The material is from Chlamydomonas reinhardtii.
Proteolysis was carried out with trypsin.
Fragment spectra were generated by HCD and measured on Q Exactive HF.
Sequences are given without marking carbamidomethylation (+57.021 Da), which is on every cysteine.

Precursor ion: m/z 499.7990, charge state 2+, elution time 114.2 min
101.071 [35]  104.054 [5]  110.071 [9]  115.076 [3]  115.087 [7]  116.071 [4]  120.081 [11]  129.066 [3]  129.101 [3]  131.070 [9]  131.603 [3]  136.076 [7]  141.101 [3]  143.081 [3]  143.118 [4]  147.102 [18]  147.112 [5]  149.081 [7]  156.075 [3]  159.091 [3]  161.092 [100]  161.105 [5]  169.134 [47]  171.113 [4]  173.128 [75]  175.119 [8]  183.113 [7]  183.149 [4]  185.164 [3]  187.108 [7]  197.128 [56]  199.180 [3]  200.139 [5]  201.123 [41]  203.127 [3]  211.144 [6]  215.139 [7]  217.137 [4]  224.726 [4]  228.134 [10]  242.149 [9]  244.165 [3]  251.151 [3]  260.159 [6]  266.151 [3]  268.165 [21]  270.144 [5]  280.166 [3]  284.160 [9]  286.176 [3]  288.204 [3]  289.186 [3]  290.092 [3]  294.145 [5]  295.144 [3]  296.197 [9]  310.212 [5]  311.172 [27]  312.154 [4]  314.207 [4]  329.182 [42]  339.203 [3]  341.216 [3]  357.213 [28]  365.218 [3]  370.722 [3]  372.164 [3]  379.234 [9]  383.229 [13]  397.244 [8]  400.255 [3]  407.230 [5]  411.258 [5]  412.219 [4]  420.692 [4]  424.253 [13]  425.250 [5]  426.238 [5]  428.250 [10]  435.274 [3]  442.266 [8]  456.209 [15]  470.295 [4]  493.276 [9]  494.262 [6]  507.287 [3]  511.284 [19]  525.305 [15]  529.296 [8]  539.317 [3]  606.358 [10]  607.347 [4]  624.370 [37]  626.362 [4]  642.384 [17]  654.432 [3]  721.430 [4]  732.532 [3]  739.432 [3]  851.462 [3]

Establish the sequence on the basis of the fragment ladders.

A precursor at m/z 499.7990 with charge 2+ means a neutral mass of 997.583 Da.

y series, read from the C-terminus, beginning at water plus a proton (19.018):
y2 161.092: +142.074 = possibly A + A
y3 260.159: +99.067 = V
y4 357.213: +97.054 = P
y5 470.295: +113.082 = L/I
What remains between the final y ion and the whole peptide (MH+)? 528.30 = an open gap

Stepping through the b ions from the N-terminus, beginning from a proton (1.007):
b2 201.123: +200.116 = tentatively L/I + S, or T + V, order unknown
b3 329.182: +128.059 = Q
b4 428.250: +99.068 = V
b5 529.296: +101.046 = T
b6 642.384: +113.088 = L/I
b7 739.432: +97.048 = P
The gap from the last b ion to the whole peptide (MH+, less water) is 241.15, which corresponds to tentatively L/I + Q, order unknown

From these steps alone: <gap 200.116>QVTLPV<gap 142.074>. Any L could be I.

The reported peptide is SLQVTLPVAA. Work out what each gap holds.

SL accounts for the 200.116 gap (calc. 200.116).
AA accounts for the 142.074 gap (calc. 142.074).
Whole peptide: calculated 997.581 Da, measured 997.583.

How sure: very high, 99%
Identified fragments:
- 161.09: y2
- 260.16: y3
- 357.21: y4
- 470.30: y5
- 201.12: b2
- 329.18: b3
- 428.25: b4
- 529.30: b5
- 642.38: b6
- 739.43: b7
- 143.08: y2-H2O
- 242.15: y3-H2O
- 339.20: y4-H2O
- 183.11: b2-H2O
- 311.17: b3-H2O
- 312.15: b3-NH3
- 511.28: b5-H2O
- 624.37: b6-H2O
- 721.43: b7-H2O
- 173.13: a2
- 400.26: a4
- 143.12: internal VA-CO
- 169.13: internal PV-CO
- 171.11: internal VA
- 183.15: internal LP-CO
- 197.13: internal PV
- 200.14: internal QV-CO
- 211.14: internal LP
- 215.14: internal TL
- 228.13: internal QV
- 268.17: internal PVA
- 296.20: internal VTL-H2O
- 310.21: internal LPV
- 314.21: internal VTL
- 341.22: internal LQV
- 411.26: internal VTLP
- 442.27: internal LQVT
- 101.07: Imm-Q